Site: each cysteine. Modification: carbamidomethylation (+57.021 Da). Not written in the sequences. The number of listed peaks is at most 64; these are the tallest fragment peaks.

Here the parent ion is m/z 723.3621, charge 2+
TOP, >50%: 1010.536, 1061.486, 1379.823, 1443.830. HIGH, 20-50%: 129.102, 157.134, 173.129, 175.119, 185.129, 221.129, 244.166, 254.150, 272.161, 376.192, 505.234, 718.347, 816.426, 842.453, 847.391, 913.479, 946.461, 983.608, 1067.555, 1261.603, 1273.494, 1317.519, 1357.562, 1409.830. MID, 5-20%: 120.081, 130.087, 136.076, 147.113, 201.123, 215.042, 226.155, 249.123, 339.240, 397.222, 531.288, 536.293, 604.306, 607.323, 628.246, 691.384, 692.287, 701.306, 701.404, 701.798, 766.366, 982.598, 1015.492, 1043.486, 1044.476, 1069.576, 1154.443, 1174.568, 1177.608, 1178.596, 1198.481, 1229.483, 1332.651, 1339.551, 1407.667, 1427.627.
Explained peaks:
- a2, 157.134
- y1, 175.119
- b2, 185.129
- a3, 244.166
- b3-H2O, 254.150
- b3, 272.161
- y3, 376.192
- y4, 505.234
- y5, 604.306
- y6, 718.347
- y7, 847.391
- y8, 946.461
- y9, 1061.486
- y10, 1174.568
- y11, 1261.603
- y12, 1332.651
First choice: LASIS[Formyl]VENVESNR
ID confidence: fairly confident
Mods: formylation on S5 | Molecular formula: C59H100N18O24 | Theoretical neutral mass: 1444.7158 Da | Share of listed intensity explained: 35% | Protein: Fructose-bisphosphate aldolase (LOC100832935, I1GXE4) | Order taken from the database: S11-N12

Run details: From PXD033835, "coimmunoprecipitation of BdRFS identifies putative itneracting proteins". Species of origin: Brachypodium distachyon. Proteins were cut into peptides with trypsin. Analysis was carried out on Q Exactive HF. Processing: isotope clusters collapsed and converted to charge 1; other peaks left as measured.